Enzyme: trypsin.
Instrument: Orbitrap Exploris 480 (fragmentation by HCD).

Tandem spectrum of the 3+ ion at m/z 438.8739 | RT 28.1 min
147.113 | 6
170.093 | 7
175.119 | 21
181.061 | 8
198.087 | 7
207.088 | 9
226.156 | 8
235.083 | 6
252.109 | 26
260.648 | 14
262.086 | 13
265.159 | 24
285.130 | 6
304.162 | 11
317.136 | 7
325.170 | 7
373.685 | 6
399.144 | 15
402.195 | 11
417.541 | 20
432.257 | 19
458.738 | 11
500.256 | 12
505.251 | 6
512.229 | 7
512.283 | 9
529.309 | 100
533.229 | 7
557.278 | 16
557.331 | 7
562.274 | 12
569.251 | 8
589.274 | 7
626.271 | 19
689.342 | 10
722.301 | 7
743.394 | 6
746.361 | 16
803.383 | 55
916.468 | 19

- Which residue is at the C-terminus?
  Arginine [R].

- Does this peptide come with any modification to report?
  Yes, the peptide bears oxidation on M3 and carbamidomethylation on C7.

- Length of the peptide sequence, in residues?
  Its length is 11 residues.

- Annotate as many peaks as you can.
  175.12 = y1 +R; 304.16 = y2 +E; 432.26 = y3 +K; 529.31 = y4 +P; 265.16 = y4^2; 689.34 = y5 +C(+57.02); 746.36 = y6 +G; 373.69 = y6^2; 803.38 = y7 +G; 402.20 = y7^2; 916.47 = y8 +L; 458.74 = y8^2; 589.27 = y10^2 +NM(+15.99); 252.11 = b2 +HN; 399.14 = b3 +M(+15.99); 512.23 = b4 +L; 569.25 = b5 +G; 285.13 = b5^2; 626.27 = b6 +G; 512.28 = y4-NH3; 557.28 = y10-CH4SO^2; 235.08 = b2-NH3; 505.25 = b5-CH4SO; 562.27 = b6-CH4SO; 722.30 = b7-CH4SO; 417.54 = precursor-CH4SO^3; 226.16 = internal PK; 262.09 = internal NM(+15.99)

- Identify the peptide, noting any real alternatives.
  HNM(+15.99)LGGC(+57.02)PKER
Posterior probability: 99%

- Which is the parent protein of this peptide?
  Glutathione S-transferase class-mu 26 kDa isozyme (P08515, Schistosoma japonicum), residues 79 to 89.

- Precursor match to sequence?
  The m/z calculates to 438.8729, so the error is +2.3 ppm.

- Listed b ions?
  b2, b3, b4, b5 and b6.